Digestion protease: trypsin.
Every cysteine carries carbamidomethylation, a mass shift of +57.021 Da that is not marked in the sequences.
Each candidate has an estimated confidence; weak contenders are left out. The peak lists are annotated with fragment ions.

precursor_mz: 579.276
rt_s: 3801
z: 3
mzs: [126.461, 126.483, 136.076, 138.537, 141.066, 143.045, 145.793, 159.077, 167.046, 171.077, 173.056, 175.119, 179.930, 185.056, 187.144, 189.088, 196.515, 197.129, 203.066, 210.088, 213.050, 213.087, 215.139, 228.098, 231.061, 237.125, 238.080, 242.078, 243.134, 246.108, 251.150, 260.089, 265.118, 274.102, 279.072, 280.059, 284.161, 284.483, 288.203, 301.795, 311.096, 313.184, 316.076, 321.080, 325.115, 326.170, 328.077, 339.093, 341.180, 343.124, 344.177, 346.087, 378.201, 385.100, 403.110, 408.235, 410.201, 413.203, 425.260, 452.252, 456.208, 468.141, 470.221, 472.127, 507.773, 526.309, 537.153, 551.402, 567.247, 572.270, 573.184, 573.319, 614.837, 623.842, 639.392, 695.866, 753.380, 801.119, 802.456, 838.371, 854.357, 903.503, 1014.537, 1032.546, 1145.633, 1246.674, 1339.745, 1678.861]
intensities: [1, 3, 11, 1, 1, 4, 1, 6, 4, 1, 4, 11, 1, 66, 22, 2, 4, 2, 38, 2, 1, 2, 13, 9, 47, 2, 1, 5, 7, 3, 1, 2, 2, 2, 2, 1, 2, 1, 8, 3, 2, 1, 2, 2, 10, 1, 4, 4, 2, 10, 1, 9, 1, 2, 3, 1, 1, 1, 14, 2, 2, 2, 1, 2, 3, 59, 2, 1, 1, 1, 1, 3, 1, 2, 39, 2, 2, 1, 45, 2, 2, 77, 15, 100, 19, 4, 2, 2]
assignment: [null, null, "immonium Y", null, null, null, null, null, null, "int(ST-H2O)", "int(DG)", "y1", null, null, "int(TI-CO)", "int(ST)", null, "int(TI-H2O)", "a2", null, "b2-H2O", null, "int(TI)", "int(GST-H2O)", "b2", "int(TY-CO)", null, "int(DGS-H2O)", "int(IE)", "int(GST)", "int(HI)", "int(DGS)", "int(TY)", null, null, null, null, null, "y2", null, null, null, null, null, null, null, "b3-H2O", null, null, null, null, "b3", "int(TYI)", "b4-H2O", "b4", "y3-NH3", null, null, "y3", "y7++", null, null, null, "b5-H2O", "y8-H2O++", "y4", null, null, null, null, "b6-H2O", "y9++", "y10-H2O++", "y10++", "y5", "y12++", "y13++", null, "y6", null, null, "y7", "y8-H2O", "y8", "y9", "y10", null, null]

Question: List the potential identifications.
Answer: DDDGSTIETYITHIR
Match confidence: 99%